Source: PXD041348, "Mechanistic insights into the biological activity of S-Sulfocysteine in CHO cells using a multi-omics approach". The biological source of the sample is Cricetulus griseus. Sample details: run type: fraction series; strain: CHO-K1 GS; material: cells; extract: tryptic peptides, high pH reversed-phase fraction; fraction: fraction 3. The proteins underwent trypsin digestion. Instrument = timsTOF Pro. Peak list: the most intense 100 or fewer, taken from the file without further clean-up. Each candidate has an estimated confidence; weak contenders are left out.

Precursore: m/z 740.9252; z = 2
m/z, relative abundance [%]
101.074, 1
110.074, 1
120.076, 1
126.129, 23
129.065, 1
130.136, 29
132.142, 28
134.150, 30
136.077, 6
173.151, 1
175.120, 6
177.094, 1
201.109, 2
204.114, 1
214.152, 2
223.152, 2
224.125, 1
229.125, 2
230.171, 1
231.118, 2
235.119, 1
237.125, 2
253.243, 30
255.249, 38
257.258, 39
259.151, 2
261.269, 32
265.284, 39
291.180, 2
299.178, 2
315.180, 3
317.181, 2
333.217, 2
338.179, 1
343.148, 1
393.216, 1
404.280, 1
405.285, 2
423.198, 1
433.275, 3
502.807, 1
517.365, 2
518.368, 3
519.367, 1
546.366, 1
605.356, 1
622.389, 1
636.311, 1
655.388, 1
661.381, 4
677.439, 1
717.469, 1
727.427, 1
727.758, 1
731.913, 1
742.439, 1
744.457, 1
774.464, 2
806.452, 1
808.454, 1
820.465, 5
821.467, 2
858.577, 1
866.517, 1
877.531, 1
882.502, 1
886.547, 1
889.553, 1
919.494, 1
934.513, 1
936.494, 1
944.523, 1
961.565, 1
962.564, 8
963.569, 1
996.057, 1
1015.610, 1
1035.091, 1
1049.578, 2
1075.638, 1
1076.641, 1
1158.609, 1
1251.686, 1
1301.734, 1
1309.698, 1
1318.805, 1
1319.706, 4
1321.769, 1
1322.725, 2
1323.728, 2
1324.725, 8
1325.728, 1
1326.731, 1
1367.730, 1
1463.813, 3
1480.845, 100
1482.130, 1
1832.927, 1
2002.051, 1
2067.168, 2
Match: (+304.21)-QIDLLQQYR (90%)
Precursor mass error: -0.8 ppm | Intensity explained: 47% | Cleavages seen: 7 of 8 | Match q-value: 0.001 | Neutral mass: 1479.836 Da | Order not fixed by the main ion series: L5-Q6
Fragment matches:
126.129: reporter
130.136: reporter
132.142: reporter
134.150: reporter
136.077: immonium Y
175.120: y1
338.179: y2
405.285: a1
433.275: b1
518.368: a2
519.367: a2 13C
546.366: b2
661.381: b3
731.913: precursor-H2O 2+
774.464: b4
820.465: y6
821.467: y6 13C
1015.610: b6
1480.845: precursor